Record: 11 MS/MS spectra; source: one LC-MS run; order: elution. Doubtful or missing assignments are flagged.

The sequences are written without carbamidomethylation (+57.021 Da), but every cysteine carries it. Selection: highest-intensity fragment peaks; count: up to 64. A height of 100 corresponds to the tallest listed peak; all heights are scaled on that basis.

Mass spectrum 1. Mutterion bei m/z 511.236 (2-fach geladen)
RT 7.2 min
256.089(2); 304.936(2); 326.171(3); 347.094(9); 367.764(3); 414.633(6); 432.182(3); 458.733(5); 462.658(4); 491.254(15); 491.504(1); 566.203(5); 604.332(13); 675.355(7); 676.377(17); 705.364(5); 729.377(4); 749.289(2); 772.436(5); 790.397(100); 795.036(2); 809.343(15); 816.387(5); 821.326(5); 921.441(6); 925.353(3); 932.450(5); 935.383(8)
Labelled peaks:
- 491.254: y4
- 604.332: y5 +L
- 790.397: y7 +DA
Peptide candidates:
1. ACDALSTQR [toss-up, 50%]

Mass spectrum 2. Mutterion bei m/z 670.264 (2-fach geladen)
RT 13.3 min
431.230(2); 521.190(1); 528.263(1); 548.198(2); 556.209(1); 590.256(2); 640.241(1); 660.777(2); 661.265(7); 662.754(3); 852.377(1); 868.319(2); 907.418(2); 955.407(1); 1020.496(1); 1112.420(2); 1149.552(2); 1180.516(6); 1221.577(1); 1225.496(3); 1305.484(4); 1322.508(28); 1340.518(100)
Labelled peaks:
- 431.230: y4
- 556.209: y11^2
- 528.263: y5-NH3
- 661.265: prec-H2O^2
Peptide candidates:
1. DIAGDAAQNAANR plus an iron(III) ion in place of three protons (+52.911 Da), site not determined [toss-up, 40%]

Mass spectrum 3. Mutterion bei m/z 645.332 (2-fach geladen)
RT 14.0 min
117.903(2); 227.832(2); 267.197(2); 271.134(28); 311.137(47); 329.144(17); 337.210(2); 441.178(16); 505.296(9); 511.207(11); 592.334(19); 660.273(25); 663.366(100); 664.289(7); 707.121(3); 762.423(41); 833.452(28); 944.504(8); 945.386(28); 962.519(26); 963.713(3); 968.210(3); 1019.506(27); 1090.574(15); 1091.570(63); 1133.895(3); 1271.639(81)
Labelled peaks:
- 505.296: y5
- 592.334: y6 +S
- 663.366: y7 +A
- 762.423: y8 +V
- 962.519: y10 +EA
- 1090.574: y12 +AG
- 944.504: y10-H2O
- 311.137: b4-NH3
- 511.207: b6-NH3
- 329.144: int AAGE
Peptide candidates:
1. QAAGEAVASTVTGK [very likely, 90%]

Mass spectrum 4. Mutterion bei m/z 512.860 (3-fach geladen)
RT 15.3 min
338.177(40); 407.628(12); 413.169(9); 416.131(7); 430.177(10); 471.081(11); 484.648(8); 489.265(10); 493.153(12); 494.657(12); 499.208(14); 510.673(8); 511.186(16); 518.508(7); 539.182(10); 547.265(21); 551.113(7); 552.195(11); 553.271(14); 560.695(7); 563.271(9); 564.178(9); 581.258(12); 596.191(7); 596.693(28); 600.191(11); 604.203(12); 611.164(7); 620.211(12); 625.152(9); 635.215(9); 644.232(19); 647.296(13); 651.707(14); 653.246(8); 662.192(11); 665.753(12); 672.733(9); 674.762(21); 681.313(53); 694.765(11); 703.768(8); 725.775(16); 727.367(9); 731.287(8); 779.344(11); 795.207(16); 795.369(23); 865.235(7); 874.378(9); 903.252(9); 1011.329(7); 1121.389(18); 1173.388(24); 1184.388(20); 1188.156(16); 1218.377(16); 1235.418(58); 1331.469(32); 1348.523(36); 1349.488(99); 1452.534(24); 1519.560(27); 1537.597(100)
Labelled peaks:
- 338.177: y2 +YR
- 681.313: y5 +EVD
- 795.369: y6 +N
- 1235.418: y10
- 1348.523: y11 +I
- 674.762: y11^2
- 1218.377: y10-NH3
- 1331.469: y11-NH3
- 665.753: y11-H2O^2
Peptide candidates:
1. STIDTGNNEVDYR with an iron(III) ion in place of three protons (+52.911 Da) (unlocalised) [long shot, 35%]

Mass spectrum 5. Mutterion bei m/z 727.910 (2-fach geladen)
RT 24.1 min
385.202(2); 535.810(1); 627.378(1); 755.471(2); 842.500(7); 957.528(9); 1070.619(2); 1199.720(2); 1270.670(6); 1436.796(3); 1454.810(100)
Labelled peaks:
- 627.378: y5
- 755.471: y6 +K
- 842.500: y7 +S
- 957.528: y8 +N[+0.9840]
- 1070.619: y9 +L
- 535.810: y9^2
- 385.202: b4
- 1454.810: prec
Peptide candidates:
1. AIAELN[+0.9840]SKPILER [very likely, 90%]

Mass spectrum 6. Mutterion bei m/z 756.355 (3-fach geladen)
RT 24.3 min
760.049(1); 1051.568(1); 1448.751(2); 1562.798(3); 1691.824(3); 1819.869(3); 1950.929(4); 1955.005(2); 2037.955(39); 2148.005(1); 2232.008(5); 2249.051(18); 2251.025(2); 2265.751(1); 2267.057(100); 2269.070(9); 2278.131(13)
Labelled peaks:
- 1051.568: y10
- 1448.751: y13 +PHY
- 1562.798: y14 +N
- 1691.824: y15 +E
- 1819.869: y16 +Q
- 1950.929: y17 +M
- 2037.955: y18 +S
- 2148.005: y19-H2O
- 2267.057: prec
Peptide candidates:
1. TQSMQENPHYFVASNISVSK [very likely, 90%]

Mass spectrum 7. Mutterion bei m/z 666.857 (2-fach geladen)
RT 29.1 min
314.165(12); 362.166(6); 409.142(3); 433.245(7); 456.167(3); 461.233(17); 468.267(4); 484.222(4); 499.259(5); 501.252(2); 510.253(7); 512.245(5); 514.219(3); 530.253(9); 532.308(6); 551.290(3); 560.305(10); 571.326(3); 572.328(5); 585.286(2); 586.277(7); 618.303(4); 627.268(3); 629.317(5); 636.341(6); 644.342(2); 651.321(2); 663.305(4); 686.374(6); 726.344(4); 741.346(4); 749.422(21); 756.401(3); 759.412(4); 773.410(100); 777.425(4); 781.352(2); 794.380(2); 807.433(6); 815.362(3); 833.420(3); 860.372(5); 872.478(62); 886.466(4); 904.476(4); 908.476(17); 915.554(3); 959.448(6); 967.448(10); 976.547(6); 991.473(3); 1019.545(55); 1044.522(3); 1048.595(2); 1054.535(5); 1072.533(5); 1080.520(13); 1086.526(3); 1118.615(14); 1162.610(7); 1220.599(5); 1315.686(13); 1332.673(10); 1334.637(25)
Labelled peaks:
- 686.374: y7
- 773.410: y8 +S
- 872.478: y9 +V
- 1019.545: y10 +F
- 1118.615: y11 +V
- 314.165: b3 +VDV
- 461.233: b4 +F
- 560.305: b5 +V
- 551.290: y11-NH3^2
- 629.317: b6-H2O
- 959.448: b10-NH3
- 1072.533: b11-NH3
- 433.245: a4
- 532.308: a5
- 362.166: int DVF
Peptide candidates:
1. VDVFVSNAGSLKP [very likely, 90%]

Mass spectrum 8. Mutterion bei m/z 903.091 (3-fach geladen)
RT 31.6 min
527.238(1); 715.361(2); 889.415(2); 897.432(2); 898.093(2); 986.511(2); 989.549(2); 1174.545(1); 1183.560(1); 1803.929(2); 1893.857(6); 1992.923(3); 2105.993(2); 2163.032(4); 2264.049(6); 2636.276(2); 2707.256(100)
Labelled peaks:
- 986.511: y9
- 1893.857: y18
- 1992.923: y19 +V
- 2105.993: y20 +L
- 2163.032: y21 +G
- 2264.049: y22 +T
- 2636.276: y26
- 715.361: b8
- 1174.545: y23-NH3^2
- 527.238: b6-H2O
- 897.432: prec-NH3^3
Peptide candidates:
1. AAEATTGLVAPATASQEVPEVVAESQK with an iron(III) ion in place of three protons (+52.911 Da) (unlocalised) [toss-up, 40%]

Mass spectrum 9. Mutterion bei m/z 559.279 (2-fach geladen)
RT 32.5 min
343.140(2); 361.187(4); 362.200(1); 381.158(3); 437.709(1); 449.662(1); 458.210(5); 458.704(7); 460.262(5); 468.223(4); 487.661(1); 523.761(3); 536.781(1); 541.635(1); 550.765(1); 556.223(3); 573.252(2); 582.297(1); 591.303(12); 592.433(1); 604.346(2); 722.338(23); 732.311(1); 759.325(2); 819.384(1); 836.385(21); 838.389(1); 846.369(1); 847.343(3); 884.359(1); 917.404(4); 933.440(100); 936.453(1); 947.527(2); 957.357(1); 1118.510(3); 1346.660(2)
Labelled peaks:
- 460.262: y3 +VWR
- 591.303: y4 +M
- 722.338: y5 +M
- 836.385: y6 +N
- 933.440: y7 +P
- 523.761: y8^2 +L
- 458.704: y7-NH3^2
- 550.765: prec-NH3^2
- 343.140: int PNM
- 759.325: int PNMMVW
Peptide candidates:
1. ALPNMMVWR [near certain, 99%]

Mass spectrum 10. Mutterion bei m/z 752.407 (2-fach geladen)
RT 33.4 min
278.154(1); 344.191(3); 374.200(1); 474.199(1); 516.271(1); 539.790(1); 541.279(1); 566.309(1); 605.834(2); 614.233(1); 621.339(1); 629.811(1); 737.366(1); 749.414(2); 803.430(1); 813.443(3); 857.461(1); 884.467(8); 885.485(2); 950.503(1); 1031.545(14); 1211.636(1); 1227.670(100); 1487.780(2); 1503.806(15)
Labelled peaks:
- 813.443: y7
- 884.467: y8 +A
- 1031.545: y9 +F
- 516.271: y9^2
- 1227.670: y11 +PV
- 374.200: b3 +YIP
- 605.834: y11-NH3^2
- 1503.806: prec
- 344.191: int PVF
Peptide candidates:
1. YIPVFASEILSHK [very likely, 90%]

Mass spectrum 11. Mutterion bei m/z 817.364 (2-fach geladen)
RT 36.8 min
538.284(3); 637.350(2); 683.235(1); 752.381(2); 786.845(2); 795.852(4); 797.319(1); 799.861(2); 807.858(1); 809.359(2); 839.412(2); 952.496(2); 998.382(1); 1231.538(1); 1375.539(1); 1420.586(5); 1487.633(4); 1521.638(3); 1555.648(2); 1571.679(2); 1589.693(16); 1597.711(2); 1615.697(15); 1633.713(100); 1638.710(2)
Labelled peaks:
- 538.284: y4
- 637.350: y5 +V
- 752.381: y6 +D
- 839.412: y7 +S
- 952.496: y8 +I
- 1633.713: prec
Peptide candidates:
1. ITGDEIISDVYDLK with an iron(III) ion in place of three protons (+52.911 Da) (unlocalised) [toss-up, 40%]

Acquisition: The sample was prepared from Periconia digitata. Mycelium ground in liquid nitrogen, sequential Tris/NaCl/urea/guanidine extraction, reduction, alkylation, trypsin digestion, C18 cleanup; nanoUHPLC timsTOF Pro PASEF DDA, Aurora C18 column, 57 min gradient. Recorded for this sample: strain: Y3 (CNCM I-4278); material: mycelium. The peptides result from digestion with trypsin. Run on timsTOF Pro.